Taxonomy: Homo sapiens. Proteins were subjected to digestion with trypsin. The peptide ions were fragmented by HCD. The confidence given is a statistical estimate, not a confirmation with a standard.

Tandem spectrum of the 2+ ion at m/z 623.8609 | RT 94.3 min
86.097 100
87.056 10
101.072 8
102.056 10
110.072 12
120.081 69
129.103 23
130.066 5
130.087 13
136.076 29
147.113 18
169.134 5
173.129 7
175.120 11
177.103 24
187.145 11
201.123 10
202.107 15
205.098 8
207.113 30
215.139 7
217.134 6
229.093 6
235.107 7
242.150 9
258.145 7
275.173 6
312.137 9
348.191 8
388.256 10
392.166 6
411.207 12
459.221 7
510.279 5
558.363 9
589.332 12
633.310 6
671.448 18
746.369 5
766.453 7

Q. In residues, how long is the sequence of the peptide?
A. 11 residues long.

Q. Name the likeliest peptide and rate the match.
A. SFNNILAVLQK
Conf.: 0.99

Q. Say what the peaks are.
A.
ion	m/z
y1	147.113
y2	275.173
y3	388.256
y5	558.363
y6	671.448
b2	235.107
y1-H2O	129.103
y1-NH3	130.087
y2-NH3	258.145
a2	207.113
internal NN	229.093
internal LQ	242.150
immonium L/I	86.097
immonium N	87.056
immonium Q	101.072
immonium F	120.081